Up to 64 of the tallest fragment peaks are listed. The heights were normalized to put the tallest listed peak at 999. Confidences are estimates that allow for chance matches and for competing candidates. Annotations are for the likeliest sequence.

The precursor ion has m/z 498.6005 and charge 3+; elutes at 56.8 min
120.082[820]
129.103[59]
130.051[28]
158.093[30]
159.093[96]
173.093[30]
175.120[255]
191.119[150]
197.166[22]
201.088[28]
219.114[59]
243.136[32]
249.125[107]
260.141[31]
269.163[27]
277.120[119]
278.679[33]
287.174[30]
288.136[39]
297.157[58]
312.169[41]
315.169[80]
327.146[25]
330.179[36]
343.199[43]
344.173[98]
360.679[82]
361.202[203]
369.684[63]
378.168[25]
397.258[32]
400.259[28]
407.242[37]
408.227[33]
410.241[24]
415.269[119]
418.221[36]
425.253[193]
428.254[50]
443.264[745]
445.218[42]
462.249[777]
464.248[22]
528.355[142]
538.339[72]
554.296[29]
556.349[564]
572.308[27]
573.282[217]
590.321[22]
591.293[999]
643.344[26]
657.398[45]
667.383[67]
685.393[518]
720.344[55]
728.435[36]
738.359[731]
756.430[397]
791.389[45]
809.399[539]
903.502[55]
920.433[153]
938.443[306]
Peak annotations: y(1) +R 175.120, y(2) +W 361.202, y(3) +T 462.249, y(4) +E 591.293, y(5) +F 738.359, y(5)(2+) 369.684, y(6) +A 809.399, y(7) +E 938.443, b(4) 330.179, b(5) +L 443.264, b(6) +I 556.349, b(6)(2+) 278.679, b(7) +E 685.393, b(7)(2+) 343.199, b(8) +A 756.430, b(9) +F 903.502, y(1)-17 158.093, y(2)-17 344.173, y(3)-17 445.218, y(4)-18 573.282, y(5)-18(2+) 360.679, y(6)-18 791.389, y(7)-18 920.433, b(4)-18 312.169, b(5)-18 425.253, b(6)-18 538.339, b(7)-18 667.383, a(5) 415.269, a(6) 528.355, a(7) 657.398, a(8) 728.435, EA-28 internal 173.093, AF-28 internal 191.119, EA internal 201.088, AF internal 219.114, IE internal 243.136, FE-28 internal 249.125, TW-28 internal 260.141, FE internal 277.120, TW internal 288.136, GGSL internal 315.169, FET internal 378.168, immonium F 120.082, immonium W 159.093
Plausible peptides: {"KGGSLIEAFETWR": "secure, 99%"}
PTMs: none | Formula: C68H104N18O20 | Precursor mass error: +8.2 ppm | Explained intensity: 93% | Organism: Homo sapiens | Residues whose order the peaks leave open: K1-S4

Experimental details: The sample was obtained from Homo sapiens. Dissociation method: HCD.